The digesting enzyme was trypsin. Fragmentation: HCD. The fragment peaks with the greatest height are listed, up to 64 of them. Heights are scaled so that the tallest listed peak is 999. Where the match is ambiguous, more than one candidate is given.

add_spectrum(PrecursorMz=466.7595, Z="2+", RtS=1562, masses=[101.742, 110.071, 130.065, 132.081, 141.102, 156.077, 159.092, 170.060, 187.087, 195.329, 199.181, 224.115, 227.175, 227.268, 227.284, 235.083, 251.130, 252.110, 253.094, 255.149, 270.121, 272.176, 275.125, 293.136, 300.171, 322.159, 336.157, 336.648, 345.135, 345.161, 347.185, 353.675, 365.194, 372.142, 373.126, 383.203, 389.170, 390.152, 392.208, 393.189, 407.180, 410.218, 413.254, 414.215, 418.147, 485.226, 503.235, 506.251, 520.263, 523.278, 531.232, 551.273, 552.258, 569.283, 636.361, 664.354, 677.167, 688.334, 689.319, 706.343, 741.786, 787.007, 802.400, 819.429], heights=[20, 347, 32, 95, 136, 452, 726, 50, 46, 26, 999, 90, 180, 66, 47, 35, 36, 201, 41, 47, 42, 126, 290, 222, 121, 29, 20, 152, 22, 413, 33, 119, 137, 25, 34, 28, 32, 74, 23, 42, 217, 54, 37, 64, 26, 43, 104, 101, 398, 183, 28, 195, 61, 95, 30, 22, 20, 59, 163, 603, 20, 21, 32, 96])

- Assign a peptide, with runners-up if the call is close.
  LLWLNHH (confidence 0.99)

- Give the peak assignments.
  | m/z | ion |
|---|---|
| 199.181 | a2 |
| 159.092 | immonium W |
| 706.343 | y5 |
| 156.077 | y1 |
| 345.161 | y5-NH3^2 |
| 520.263 | y4 |
| 110.071 | immonium H |
| 275.125 | y2-H2O |
| 293.136 | y2 |
| 407.180 | y3 |
| 252.110 | internal NH |
| 551.273 | internal WLNH |
| 227.175 | b2 |
| 689.319 | y5-NH3 |
| 365.194 | internal LNH |
| 272.176 | internal LW-CO |
| 300.171 | internal LW |
| 353.675 | y5^2 |
| 503.235 | y4-NH3 |
| 819.429 | y6 |
| 224.115 | internal NH-CO |
| 390.152 | y3-NH3 |
| 414.215 | internal WLN |
| 410.218 | y6^2 |
| 413.254 | b3 |
| 802.400 | y6-NH3 |
| 389.170 | y3-H2O |